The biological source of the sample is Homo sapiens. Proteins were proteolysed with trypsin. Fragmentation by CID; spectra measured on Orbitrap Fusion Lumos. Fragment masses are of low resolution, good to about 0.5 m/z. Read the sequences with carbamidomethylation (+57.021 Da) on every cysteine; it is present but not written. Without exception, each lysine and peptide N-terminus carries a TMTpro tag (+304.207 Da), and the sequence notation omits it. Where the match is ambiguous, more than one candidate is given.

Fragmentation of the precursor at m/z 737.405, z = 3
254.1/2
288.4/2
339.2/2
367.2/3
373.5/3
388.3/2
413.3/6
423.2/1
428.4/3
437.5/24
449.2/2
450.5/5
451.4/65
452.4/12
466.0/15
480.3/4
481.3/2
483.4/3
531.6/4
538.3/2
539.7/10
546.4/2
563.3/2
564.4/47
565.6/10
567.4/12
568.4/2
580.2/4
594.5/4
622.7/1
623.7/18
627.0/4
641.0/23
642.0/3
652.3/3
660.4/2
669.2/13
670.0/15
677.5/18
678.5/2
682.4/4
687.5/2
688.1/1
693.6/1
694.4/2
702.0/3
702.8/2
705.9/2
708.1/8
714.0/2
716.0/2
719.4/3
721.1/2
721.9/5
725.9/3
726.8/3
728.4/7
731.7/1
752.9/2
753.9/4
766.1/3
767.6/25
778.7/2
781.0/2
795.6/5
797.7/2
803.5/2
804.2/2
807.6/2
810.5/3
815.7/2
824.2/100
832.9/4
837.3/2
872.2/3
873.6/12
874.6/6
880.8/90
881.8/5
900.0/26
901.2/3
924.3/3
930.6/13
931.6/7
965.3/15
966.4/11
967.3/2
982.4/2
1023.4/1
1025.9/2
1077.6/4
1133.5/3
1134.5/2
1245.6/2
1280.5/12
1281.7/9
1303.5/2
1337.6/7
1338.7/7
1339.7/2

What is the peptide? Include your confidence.
CDPCQPAFGPVLLK, 99%

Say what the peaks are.
437.5 is y5(2+); 451.4 is y1; 452.4 is y1 M+1; 466.0 is y6(2+); 539.7 is y7(2+); 564.4 is y2; 565.6 is y2 M+1; 567.4 is b7(2+); 580.2 is b2; 623.7 is y9(2+); 641.0 is b8(2+); 669.2 is b9(2+); 677.5 is y3; 678.5 is y3 M+1; 767.6 is y11(2+) or b11(2+); 824.2 is b12(2+); 837.3 is b4; 873.6 is y5; 874.6 is y5 M+1; 880.8 is b13(2+); 930.6 is y6; 931.6 is y6 M+1; 965.3 is b5; 966.4 is b5 M+1; 1133.5 is b7; 1134.5 is b7 M+1; 1280.5 is b8; 1281.7 is b8 M+1; 1337.6 is b9; 1338.7 is b9 M+1

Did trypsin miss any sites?
Zero missed sites.